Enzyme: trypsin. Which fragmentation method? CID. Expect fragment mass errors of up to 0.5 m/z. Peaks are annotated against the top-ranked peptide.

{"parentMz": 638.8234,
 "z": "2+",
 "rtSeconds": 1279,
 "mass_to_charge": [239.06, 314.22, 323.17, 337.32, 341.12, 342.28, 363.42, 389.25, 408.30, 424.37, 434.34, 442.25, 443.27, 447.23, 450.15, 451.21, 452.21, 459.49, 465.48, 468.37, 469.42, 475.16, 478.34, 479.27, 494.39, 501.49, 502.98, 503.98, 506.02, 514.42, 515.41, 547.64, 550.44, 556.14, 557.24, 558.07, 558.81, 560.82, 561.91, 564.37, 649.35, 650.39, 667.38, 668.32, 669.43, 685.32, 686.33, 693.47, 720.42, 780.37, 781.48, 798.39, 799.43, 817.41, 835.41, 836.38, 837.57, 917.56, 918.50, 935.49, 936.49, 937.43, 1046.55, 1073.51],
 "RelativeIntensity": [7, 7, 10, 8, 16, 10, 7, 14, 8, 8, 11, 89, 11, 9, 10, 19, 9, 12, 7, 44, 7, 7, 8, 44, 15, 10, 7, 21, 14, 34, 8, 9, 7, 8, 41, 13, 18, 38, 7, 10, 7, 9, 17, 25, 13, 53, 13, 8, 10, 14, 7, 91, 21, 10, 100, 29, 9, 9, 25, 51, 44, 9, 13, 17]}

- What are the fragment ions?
  y(3) +HGK 341.12, y(4) +T 442.25, y(5) +D 557.24, y(6) +Q 685.32, y(7) +I 798.39, y(8) +H 935.49, y(8)++ 468.37, b(5) 479.27, b(7) +IQ 720.42, b(8) +D 835.41, b(10) +TH 1073.51, y(3)-H2O 323.17, y(6)-NH3 668.32, y(7)-H2O 780.37, y(9)-NH3 1046.55, b(8)-H2O 817.41, a(4) 314.22, a(5) 451.21, a(6) 564.37, b(9)-H2O or y(8)-NH3 918.50, y(4) iso1 443.27, y(5) iso1 558.07, y(6)-NH3 iso1 669.43, y(6) iso1 686.33, y(7) iso1 799.43, b(8) iso1 836.38

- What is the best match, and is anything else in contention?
  #1 AAAQHIQDTHGK (99%)

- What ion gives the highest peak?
  Assignment for m/z 835.41: b(8), i.e. the first 8 residues (AAAQHIQD), charge 1+.

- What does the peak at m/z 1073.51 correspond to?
  m/z 1073.51: b(10), the first 10 residues (AAAQHIQDTH), charge 1+.